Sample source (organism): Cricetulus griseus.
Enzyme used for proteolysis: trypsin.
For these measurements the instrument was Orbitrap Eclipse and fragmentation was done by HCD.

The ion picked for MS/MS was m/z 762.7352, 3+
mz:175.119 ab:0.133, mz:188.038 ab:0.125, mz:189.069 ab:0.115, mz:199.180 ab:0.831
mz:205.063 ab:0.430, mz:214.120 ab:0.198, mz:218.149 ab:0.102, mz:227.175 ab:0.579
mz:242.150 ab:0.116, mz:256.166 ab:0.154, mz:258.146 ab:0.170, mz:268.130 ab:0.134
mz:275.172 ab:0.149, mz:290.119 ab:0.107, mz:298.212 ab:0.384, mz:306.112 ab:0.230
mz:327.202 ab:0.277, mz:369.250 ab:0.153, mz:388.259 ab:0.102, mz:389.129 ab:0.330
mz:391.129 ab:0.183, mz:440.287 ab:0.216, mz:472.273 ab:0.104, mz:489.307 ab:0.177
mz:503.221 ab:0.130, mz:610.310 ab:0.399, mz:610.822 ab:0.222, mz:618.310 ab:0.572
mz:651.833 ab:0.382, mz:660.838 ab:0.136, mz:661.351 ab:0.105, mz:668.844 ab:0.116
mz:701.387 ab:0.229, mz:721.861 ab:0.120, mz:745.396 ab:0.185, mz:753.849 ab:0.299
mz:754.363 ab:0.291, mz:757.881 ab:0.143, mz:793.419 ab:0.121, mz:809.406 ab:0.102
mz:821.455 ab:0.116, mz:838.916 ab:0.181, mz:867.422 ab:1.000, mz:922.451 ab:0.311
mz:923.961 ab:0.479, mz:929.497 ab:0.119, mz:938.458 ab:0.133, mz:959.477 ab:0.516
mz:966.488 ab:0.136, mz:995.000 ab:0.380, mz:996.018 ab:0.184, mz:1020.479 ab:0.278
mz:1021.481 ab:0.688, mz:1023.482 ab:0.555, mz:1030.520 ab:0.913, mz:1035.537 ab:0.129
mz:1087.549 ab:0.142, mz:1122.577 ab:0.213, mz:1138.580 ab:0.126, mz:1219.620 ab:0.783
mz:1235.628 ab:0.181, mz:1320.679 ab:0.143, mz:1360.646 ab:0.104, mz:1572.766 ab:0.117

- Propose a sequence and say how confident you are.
  LLAAALGYSERPDVEPDTLQK, very high

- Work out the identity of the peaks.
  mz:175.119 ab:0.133 none, mz:188.038 ab:0.125 none, mz:189.069 ab:0.115 none, mz:199.180 ab:0.831 a2
mz:205.063 ab:0.430 none, mz:214.120 ab:0.198 int AAA, mz:218.149 ab:0.102 none, mz:227.175 ab:0.579 b2
mz:242.150 ab:0.116 int LQ, mz:256.166 ab:0.154 int LAA, mz:258.146 ab:0.170 y2-NH3, mz:268.130 ab:0.134 none
mz:275.172 ab:0.149 y2, mz:290.119 ab:0.107 none, mz:298.212 ab:0.384 b3, mz:306.112 ab:0.230 none
mz:327.202 ab:0.277 int LAAA, mz:369.250 ab:0.153 b4, mz:388.259 ab:0.102 y3, mz:389.129 ab:0.330 none
mz:391.129 ab:0.183 none, mz:440.287 ab:0.216 b5, mz:472.273 ab:0.104 y4-NH3, mz:489.307 ab:0.177 y4
mz:503.221 ab:0.130 none, mz:610.310 ab:0.399 none, mz:610.822 ab:0.222 none, mz:618.310 ab:0.572 none
mz:651.833 ab:0.382 none, mz:660.838 ab:0.136 none, mz:661.351 ab:0.105 none, mz:668.844 ab:0.116 none
mz:701.387 ab:0.229 y6, mz:721.861 ab:0.120 none, mz:745.396 ab:0.185 none, mz:753.849 ab:0.299 none
mz:754.363 ab:0.291 none, mz:757.881 ab:0.143 none, mz:793.419 ab:0.121 b15^2, mz:809.406 ab:0.102 none
mz:821.455 ab:0.116 none, mz:838.916 ab:0.181 y14^2, mz:867.422 ab:1.000 y15^2, mz:922.451 ab:0.311 none
mz:923.961 ab:0.479 y16^2, mz:929.497 ab:0.119 y8, mz:938.458 ab:0.133 none, mz:959.477 ab:0.516 y17^2
mz:966.488 ab:0.136 none, mz:995.000 ab:0.380 y18^2, mz:996.018 ab:0.184 none, mz:1020.479 ab:0.278 none
mz:1021.481 ab:0.688 none, mz:1023.482 ab:0.555 none, mz:1030.520 ab:0.913 y19^2, mz:1035.537 ab:0.129 none
mz:1087.549 ab:0.142 none, mz:1122.577 ab:0.213 none, mz:1138.580 ab:0.126 none, mz:1219.620 ab:0.783 none
mz:1235.628 ab:0.181 none, mz:1320.679 ab:0.143 none, mz:1360.646 ab:0.104 none, mz:1572.766 ab:0.117 none

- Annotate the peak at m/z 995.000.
  The peak at m/z 995.000 is the ion y18^2, which here means the last 18 residues (AALGYSERPDVEPDTLQK), charge 2+.

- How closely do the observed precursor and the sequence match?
  Compared with the calculated m/z (762.7374), the error amounts to -2.9 ppm.